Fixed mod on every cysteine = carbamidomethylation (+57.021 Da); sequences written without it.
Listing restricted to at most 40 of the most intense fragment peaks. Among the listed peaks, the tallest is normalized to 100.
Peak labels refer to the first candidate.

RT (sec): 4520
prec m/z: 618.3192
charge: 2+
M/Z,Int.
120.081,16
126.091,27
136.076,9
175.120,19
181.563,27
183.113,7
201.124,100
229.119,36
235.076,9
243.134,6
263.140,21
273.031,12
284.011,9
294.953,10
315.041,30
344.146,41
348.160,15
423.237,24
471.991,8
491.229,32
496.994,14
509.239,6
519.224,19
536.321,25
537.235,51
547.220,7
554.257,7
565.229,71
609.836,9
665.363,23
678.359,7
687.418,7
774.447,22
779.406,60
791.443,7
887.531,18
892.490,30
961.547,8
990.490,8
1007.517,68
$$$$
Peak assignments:
175.120,y1
423.237,y3
536.321,y4
665.363,y5
779.406,y6
892.490,y7
1007.517,y8
229.119,b2
344.146,b3
990.490,y8-NH3
201.124,a2
243.134,internal EI
120.081,Imm-F
Peptide call: DLDLNEIFTR
Confidence: almost certain, 99%
Modified residues: none; Calculated mass: 1234.6194 Da; Matched intensity: 49%; Bonds covered: 7 of 9; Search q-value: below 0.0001; Measured neutral mass: 1234.624 Da

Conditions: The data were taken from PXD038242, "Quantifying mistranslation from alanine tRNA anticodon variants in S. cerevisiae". Taxonomy: Saccharomyces cerevisiae. The sample: material: cells; medium: medium lacking leucine and uracil. Protease used: trypsin. The instrument in this experiment was Orbitrap Eclipse; ions were fragmented by HCD.